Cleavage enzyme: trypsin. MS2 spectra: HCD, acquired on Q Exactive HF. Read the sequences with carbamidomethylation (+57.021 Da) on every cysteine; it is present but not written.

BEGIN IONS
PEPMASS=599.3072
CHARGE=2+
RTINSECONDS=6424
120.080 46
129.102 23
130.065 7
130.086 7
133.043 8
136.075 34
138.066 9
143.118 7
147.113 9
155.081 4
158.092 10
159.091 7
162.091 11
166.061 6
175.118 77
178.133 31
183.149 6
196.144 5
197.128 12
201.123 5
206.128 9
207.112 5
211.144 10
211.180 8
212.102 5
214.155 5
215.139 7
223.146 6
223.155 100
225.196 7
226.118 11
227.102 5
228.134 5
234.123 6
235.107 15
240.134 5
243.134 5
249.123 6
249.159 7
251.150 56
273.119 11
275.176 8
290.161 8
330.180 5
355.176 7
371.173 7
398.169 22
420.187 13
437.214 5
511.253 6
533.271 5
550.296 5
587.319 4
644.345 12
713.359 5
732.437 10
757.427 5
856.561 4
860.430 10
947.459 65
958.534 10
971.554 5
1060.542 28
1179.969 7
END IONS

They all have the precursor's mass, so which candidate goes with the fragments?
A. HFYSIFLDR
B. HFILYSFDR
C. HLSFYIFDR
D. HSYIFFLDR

Answer C: HLSFYIFDR. Matching the b and y ions to the spectrum gives 3 for A, 3 for B, 8 for C and 3 for D.

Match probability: 0.99
Peak assignments: y(1) = 175.118, y(3) = 437.214, y(4) = 550.296, y(5) = 713.359, y(6) = 860.430, y(7) = 947.459, y(8) = 1060.542, b(2) = 251.150, y(1)-NH3 = 158.092, y(2)-NH3 = 273.119, y(3)-NH3 = 420.187, y(4)-NH3 = 533.271, b(4)-H2O(2+) = 234.123, a(2) = 223.155, internal-LS = 201.123, internal-SF-CO = 207.112, internal-SF = 235.107, internal-SFY = 398.169, internal-LSFY = 511.253, F immonium = 120.080, Y immonium = 136.075